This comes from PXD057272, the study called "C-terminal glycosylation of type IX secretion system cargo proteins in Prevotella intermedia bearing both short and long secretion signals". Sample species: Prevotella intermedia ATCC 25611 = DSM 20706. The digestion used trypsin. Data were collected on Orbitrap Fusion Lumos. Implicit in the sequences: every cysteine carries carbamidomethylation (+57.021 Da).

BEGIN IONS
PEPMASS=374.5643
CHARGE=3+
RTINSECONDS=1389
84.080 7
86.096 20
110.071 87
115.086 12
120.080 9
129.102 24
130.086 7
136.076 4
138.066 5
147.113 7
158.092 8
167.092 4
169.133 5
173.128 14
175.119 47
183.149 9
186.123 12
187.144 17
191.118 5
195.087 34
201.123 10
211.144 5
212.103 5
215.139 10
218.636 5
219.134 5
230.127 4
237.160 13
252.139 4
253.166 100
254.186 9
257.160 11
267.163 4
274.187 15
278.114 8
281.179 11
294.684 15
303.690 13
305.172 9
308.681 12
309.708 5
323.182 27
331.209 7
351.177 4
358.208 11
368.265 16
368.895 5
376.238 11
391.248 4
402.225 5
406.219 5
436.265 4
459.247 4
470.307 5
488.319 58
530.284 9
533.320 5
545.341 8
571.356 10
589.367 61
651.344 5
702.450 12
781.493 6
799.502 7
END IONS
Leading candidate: HGKPLTLTVR
Conf.: 65%
Could also be: HGKPITLTVR [35%]
Measured neutral mass: 1120.671 Da
Identified fragments (first sequence): 175.119 -> y1 +R; 274.187 -> y2 +V; 488.319 -> y4 +LT; 589.367 -> y5 +T; 702.450 -> y6 +L; 799.502 -> y7 +P; 195.087 -> b2 +HG; 323.182 -> b3 +K; 533.320 -> b5 +PL; 267.163 -> b5(2+); 158.092 -> y1-NH3; 257.160 -> y2-NH3; 358.208 -> y3-NH3; 470.307 -> y4-H2O; 571.356 -> y5-H2O; 781.493 -> y7-H2O; 391.248 -> y7-H2O(2+); 305.172 -> b3-H2O; 402.225 -> b4-H2O; 308.681 -> b6-H2O(2+); 167.092 -> a2; 173.128 -> internal TV-CO; 183.149 -> internal PL-CO; 186.123 -> internal GK; 187.144 -> internal LT-CO; 201.123 -> internal TV; 211.144 -> internal PL; 215.139 -> internal LT; 84.080 -> K-NH3 immonium; 86.096 -> L/I immonium; 110.071 -> H immonium